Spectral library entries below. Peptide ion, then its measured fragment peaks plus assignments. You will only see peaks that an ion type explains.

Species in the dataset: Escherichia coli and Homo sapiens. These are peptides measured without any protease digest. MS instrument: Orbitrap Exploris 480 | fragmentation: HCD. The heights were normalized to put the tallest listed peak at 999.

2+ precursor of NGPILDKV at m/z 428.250
(118.09 128) y1; (144.08 287) a2; (172.07 316) b2; (246.18 421) y2; (252.10 441) b3-NH3; (269.13 132) b3
(342.72 673) y6++; (357.21 165) int. LDK; (361.21 518) y3; (365.18 99) b4-NH3; (419.25 92) prec-H2O++; (439.26 199) int. PILD
(474.29 999) y4; (567.35 146) int. PILDK; (587.38 549) y5; (684.43 493) y6; (741.45 194) y7
Reliability: very strong, 99%

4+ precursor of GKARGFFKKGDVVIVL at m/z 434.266
(120.08 135) b3-H2O++; (132.10 572) y1; (186.12 52) b2; (231.17 87) y2; (431.25 57) b12+++; (464.27 229) b13+++
(596.84 108) b11++; (637.36 55) b12-H2O++; (646.37 409) b12++; (695.90 999) b13++; (752.45 299) b14++; (764.42 77) b7
(892.52 92) b8
Reliability: very strong, 99%

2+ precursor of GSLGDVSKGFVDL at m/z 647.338
(120.08 999) Imm-F; (132.10 427) y1; (143.12 100) int. LG-CO; (145.06 104) b2; (171.11 137) int. LG; (173.13 214) int. SL-CO
(183.11 108) int. SL-H2O; (187.11 213) int. VS; (201.12 453) int. SL; (205.10 93) int. GF; (215.10 142) int. DV; (216.13 243) int. SK
(229.12 192) y2-H2O; (240.13 486) b3-H2O; (247.13 675) y2; (286.14 228) int. LGD; (315.17 101) b4; (359.15 93) int. GDVS
(412.18 99) b5-H2O; (430.19 103) b5; (529.26 118) b6; (678.38 198) y6; (765.41 514) y7; (801.41 167) b9
(864.48 275) y8; (920.49 115) a10; (948.48 356) b10; (979.51 237) y9; (1018.52 158) y10-H2O; (1036.53 749) y10
(1047.55 206) b11; (1162.58 162) b12
Reliability: very strong, 99%

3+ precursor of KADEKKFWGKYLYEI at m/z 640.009
(120.08 464) Imm-F; (132.10 467) y1; (136.08 999) Imm-Y; (159.09 151) Imm-W; (243.13 631) y2-H2O; (315.17 110) b3
(572.31 199) b5; (682.37 146) b11-H2O++; (691.37 175) b11++; (747.91 318) b12++; (829.45 256) b13++; (885.47 151) y7
(893.97 189) b14++
Reliability: very strong, 99%

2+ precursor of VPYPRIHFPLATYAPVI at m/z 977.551
(110.07 134) Imm-H; (120.08 125) Imm-F; (136.08 198) Imm-Y; (141.10 64) int. AP-CO; (169.10 117) int. AP; (169.13 858) a2
(183.15 63) int. PL-CO; (197.13 999) b2; (211.14 57) int. PL; (231.17 135) y2; (268.17 117) int. APV; (282.18 71) int. PLA
(328.22 976) y3; (360.19 41) b3; (399.26 186) y4; (505.78 131) b8++; (546.29 42) int. PLATY; (554.31 103) b9++
(610.85 202) b10++; (617.33 107) int. PLATYA; (646.37 283) b11++; (687.89 733) b12-H2O++; (696.89 280) b12++; (726.43 41) b6
(764.42 280) int. PYPRIH; (769.42 233) b13-H2O++; (778.43 199) b13++; (804.94 56) b14-H2O++; (805.44 70) b14-H2O++ iso1; (813.94 432) b14++
(814.45 473) b14++ iso1; (862.47 80) b15++; (863.49 214) b7; (982.56 130) a8; (1010.56 407) b8; (1220.70 55) b10
(1291.74 84) b11; (1392.79 46) b12; (1527.84 75) a13; (1555.84 87) b13; (1598.89 215) a14; (1626.89 309) b14
Reliability: very strong, 99%